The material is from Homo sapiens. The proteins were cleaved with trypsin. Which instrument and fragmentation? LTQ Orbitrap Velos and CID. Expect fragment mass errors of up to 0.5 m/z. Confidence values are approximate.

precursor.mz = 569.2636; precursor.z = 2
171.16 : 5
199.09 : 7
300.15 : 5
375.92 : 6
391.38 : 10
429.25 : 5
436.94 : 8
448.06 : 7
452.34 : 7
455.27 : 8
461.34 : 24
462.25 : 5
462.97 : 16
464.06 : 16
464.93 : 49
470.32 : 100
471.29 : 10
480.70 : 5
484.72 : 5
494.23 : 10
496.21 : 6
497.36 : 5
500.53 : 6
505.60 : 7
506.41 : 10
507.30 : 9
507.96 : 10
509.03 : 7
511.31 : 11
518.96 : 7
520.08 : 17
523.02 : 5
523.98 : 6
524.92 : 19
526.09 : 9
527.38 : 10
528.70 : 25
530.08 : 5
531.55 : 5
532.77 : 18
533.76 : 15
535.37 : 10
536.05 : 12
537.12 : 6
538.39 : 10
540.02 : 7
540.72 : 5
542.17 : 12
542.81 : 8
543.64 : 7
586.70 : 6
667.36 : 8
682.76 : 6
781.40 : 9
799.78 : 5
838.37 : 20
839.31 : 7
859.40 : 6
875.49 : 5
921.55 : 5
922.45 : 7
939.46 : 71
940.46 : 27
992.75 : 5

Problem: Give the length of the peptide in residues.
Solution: 11 residues.

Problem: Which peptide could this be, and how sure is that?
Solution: {"VVTGNM[Oxidation]GSNDK": 0.99}

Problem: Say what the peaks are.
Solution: 171.16: a2; 199.09: b2; 300.15: b3; 391.38: y7++; 461.34: y9-H2O++; 470.32: y9++; 471.29: b5; 520.08: y10++ or y5; 667.36: y6; 781.40: y7; 838.37: y8; 839.31: y8 13C; 859.40: b9-NH3; 922.45: y9-NH3; 939.46: y9; 940.46: y9 13C

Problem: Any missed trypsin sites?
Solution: None were missed.

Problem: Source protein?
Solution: Desmoglein-1 (DSG1, Q02413), residues 393 to 403.

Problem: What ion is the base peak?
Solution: That's y9++ at m/z 470.32, in other words the last 9 residues (TGNMGSNDK), charge 2+.

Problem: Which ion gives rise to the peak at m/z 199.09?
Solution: Ion: b2. m/z: 199.09. Corresponds to the first 2 residues (VV), charge 1+.